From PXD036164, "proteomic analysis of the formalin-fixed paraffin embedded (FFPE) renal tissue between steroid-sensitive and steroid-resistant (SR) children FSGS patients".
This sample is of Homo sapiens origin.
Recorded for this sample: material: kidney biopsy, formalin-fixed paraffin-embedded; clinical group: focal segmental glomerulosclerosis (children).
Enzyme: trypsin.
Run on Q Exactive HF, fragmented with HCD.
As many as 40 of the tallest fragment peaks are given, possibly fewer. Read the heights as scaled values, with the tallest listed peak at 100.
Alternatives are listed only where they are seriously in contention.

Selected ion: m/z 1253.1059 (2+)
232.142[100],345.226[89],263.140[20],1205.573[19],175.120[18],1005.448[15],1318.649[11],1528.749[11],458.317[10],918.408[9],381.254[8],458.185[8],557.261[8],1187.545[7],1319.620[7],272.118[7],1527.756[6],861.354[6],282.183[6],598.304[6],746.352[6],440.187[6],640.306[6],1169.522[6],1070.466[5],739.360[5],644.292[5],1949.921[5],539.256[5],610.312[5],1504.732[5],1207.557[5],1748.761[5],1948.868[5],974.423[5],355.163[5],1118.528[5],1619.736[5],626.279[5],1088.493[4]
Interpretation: DGVADVSIEDSVISLSGDHC[Trioxidation]IIGR (85%)
Modified residues: trioxidation on C20
Molecular formula: C102H169N29O42S
Explained intensity: 73%
Bond coverage: 15 of 23
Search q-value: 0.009
From protein: Superoxide dismutase [Cu-Zn] (SOD1, P00441)
Residues: 93-116
Taxon: Homo sapiens
Neutral mass: 2504.197 Da
Order taken from the database: D1-D5, I8-D10, G17-D18, H19-C20
Annotation:
232.142[100] y2+,345.226[89] y3+,263.140[20] unassigned,1205.573[19] y11+,175.120[18] y1+,1005.448[15] y9+,1318.649[11] y12+,1528.749[11] unassigned,458.317[10] y4+,918.408[9] y8+,381.254[8] unassigned,458.185[8] b5+,557.261[8] b6+,1187.545[7] b12+,1319.620[7] unassigned,272.118[7] unassigned,1527.756[6] unassigned,861.354[6] unassigned,282.183[6] unassigned,598.304[6] unassigned,746.352[6] y6+,440.187[6] unassigned,640.306[6] unassigned,1169.522[6] b12-H2O+,1070.466[5] b11-H2O+,739.360[5] b8-H2O+,644.292[5] b7+,1949.921[5] unassigned,539.256[5] b6-H2O+,610.312[5] unassigned,1504.732[5] y14+,1207.557[5] unassigned,1748.761[5] unassigned,1948.868[5] unassigned,974.423[5] unassigned,355.163[5] unassigned,1118.528[5] y10+,1619.736[5] unassigned,626.279[5] b7-H2O+,1088.493[4] b11+